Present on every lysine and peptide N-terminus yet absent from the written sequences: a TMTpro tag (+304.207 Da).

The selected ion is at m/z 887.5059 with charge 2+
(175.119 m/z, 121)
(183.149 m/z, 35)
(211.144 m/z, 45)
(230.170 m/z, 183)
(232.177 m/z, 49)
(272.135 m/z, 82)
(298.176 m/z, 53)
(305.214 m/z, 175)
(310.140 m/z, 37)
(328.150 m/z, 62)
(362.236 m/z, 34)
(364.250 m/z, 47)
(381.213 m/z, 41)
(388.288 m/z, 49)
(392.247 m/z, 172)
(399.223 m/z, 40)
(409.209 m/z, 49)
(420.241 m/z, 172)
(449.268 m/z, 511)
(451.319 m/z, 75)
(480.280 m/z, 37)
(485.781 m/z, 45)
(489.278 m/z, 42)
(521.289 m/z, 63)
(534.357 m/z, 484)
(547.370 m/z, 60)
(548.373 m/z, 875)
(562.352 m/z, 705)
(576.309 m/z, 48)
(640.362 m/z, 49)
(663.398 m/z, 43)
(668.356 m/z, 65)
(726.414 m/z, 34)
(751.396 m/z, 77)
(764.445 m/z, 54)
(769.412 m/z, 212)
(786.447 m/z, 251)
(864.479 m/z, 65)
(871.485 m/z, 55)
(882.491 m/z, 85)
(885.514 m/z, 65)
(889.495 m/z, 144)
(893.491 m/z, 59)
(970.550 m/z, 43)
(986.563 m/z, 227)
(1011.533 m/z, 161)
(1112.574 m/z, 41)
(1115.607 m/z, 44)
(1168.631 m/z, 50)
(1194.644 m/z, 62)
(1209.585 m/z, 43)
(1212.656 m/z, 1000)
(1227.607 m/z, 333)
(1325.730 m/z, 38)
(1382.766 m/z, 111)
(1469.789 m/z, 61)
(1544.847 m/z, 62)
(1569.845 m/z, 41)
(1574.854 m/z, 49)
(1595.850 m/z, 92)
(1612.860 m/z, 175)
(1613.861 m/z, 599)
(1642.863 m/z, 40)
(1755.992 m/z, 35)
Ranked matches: {"SGIPETVPLSTVNR": "99%"}
Modifications: only the fixed ones
Precursor error: +0.9 ppm
Intensity explained: 52%
Cleavages seen: 10 of 13
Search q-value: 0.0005
Observed mass: 1772.997 Da
Cleavage: one end was not made by the enzyme
Residues the ladder does not order: P8-L9, T11-N13
Assignments:
| m/z | ion |
|---|---|
| 175.119 | y1 |
| 489.278 | y4 |
| 576.309 | y5 |
| 786.447 | y7 |
| 885.514 | y8 |
| 986.563 | y9 |
| 1115.607 | y10 |
| 1212.656 | y11 |
| 1325.730 | y12 |
| 1382.766 | y13 |
| 392.247 | b1 |
| 449.268 | b2 |
| 562.352 | b3 |
| 889.495 | b6 |
| 272.135 | y2-NH3 |
| 1194.644 | y11-H2O |
| 871.485 | b6-H2O |
| 970.550 | b7-H2O |
| 364.250 | a1 |
| 534.357 | a3 |
| 183.149 | IP-CO internal |
| 211.144 | IP internal |
| 298.176 | TVP internal |
| 310.140 | PET-H2O internal |
| 328.150 | PET internal |
| 399.223 | PLST internal |
| 305.214 | cleaved tag |

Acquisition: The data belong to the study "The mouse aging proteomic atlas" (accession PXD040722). organism=Mus musculus. Experimental condition: strain: C57BL/6J; genotype: wild type; mixed in run: ages 6, 15, 24 and 30 months. enzyme=trypsin. Which instrument? Orbitrap Fusion Lumos.